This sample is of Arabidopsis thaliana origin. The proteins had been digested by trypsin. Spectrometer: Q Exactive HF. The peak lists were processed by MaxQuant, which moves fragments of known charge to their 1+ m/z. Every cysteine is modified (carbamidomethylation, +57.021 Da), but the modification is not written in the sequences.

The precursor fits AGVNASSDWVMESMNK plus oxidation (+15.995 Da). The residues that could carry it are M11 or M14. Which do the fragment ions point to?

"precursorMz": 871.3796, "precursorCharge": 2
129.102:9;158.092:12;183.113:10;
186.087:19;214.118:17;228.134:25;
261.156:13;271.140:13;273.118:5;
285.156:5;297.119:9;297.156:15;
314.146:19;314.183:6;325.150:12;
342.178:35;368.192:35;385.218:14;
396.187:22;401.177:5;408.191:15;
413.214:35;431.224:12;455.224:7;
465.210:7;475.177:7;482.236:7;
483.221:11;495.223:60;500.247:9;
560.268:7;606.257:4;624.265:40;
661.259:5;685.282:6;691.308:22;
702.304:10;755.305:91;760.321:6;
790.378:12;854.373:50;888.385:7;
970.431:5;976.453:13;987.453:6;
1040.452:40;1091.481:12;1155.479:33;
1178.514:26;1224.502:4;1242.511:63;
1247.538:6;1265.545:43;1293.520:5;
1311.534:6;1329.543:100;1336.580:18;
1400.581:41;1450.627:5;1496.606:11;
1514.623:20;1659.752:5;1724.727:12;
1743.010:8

ion(s): y3 at 408.191, y4 at 495.223 and y5 at 624.265 | fits: M14 | does not fit: M11. The modification is on M14: AGVNASSDWVMESM[+15.9949]NK.

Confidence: 99%
What each peak is: 129.102 -> y1-H2O; 158.092 -> internal NA-CO; 186.087 -> internal NA; 214.118 -> internal VN; 228.134 -> b3; 261.156 -> y2; 271.140 -> internal GVN; 273.118 -> internal NAS; 285.156 -> internal VNA; 314.183 -> a4; 325.150 -> b4-NH3; 342.178 -> b4; 385.218 -> a5; 396.187 -> b5-NH3; 408.191 -> y3; 413.214 -> b5; 431.224 -> y4-CH4SO; 482.236 -> b6-H2O; 483.221 -> b6-NH3; 495.223 -> y4; 500.247 -> b6; 560.268 -> y5-CH4SO; 606.257 -> y5-H2O; 624.265 -> y5; 685.282 -> b8-NH3; 691.308 -> y6-CH4SO; 702.304 -> b8; 755.305 -> y6; 790.378 -> y7-CH4SO; 854.373 -> y7; 888.385 -> b9; 970.431 -> b10-NH3; 976.453 -> y8-CH4SO; 987.453 -> b10; 1040.452 -> y8; 1091.481 -> y9-CH4SO; 1155.479 -> y9; 1178.514 -> y10-CH4SO; 1224.502 -> y10-H2O; 1242.511 -> y10; 1247.538 -> b12; 1265.545 -> y11-CH4SO; 1311.534 -> y11-H2O; 1329.543 -> y11; 1336.580 -> y12-CH4SO; 1400.581 -> y12; 1450.627 -> y13-CH4SO; 1496.606 -> y13-H2O; 1514.623 -> y13